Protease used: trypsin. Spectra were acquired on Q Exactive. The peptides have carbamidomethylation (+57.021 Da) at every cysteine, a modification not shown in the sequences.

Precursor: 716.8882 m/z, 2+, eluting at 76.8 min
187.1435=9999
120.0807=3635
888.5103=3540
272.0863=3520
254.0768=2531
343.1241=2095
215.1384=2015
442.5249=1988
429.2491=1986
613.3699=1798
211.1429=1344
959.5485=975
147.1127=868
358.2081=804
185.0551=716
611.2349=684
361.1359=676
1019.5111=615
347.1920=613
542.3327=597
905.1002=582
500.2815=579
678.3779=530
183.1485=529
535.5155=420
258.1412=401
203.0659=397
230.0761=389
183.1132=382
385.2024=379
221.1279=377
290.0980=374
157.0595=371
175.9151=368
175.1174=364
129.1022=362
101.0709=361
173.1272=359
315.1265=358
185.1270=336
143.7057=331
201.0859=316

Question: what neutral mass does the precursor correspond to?
1431.762 Da, from (m/z − 1.00728) × 2.

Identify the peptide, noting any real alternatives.
DSSALAPLFAIAEK [confident, 99%]

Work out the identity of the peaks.
mz,ion
147.1127,y1
347.1920,y3
678.3779,y6
888.5103,y8
959.5485,y9
203.0659,b2
290.0980,b3
361.1359,b4
129.1022,y1-H2O
258.1412,y2-H2O
185.0551,b2-H2O
272.0863,b3-H2O
343.1241,b4-H2O
429.2491,internal-APLF
542.3327,internal-PLFAI
613.3699,internal-PLFAIA
120.0807,immonium F

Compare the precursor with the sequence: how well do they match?
m/z (calc) = 716.8877; error = +0.6 ppm.

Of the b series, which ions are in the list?
b2, b3 and b4.

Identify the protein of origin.
RNB domain-containing protein (HMPREF9195_01581, A0AA87NPJ8, Treponema medium), residues 362 to 375.

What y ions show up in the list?
y1, y3, y6, y8 and y9.